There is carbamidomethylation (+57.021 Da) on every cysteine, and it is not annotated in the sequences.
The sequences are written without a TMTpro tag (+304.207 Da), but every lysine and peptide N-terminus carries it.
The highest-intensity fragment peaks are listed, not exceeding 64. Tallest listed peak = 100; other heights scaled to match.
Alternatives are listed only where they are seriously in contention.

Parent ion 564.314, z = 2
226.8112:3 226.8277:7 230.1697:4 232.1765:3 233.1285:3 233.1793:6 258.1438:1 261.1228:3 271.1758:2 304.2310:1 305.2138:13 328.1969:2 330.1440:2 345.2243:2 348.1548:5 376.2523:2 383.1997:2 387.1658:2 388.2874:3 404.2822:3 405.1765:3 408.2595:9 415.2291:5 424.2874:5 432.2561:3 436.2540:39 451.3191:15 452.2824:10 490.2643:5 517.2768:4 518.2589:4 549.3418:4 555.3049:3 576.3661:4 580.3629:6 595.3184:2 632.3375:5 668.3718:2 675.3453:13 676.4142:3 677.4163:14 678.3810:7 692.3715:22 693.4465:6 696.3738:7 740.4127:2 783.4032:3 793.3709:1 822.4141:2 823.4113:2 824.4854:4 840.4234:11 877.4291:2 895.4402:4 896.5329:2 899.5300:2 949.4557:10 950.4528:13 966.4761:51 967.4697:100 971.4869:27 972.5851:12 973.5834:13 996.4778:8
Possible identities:
1. MPYSGLR (99%)
Modifications: only the fixed ones | Molecular formula: C44[13C]7H83N11[15N]2O13S | Theoretical neutral mass: 1126.6130 Da | Explained intensity: 29% | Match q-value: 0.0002 | Residues whose order the peaks leave open: L6-R7
Labelled peaks: {"int SGL": 258.14, "y2-NH3": 271.18, "intact tag": 305.21, "y3-NH3": 328.20, "int PYS-H2O": 330.14, "y3": 345.22, "int PYS": 348.15, "int PYSG": 405.18, "a1": 408.26, "y4-NH3": 415.23, "y4": 432.26, "b1": 436.25, "int PYSGL": 518.26, "p-H2O²⁺": 555.30, "y5": 595.32, "a3": 668.37, "y6-NH3": 675.35, "y6": 692.37, "b3": 696.37, "b4": 783.40, "b5-H2O": 822.41, "b5-H2O iso1": 823.41, "b5": 840.42}

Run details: enzyme=trypsin. Measurements were performed with Orbitrap Fusion Lumos as the instrument.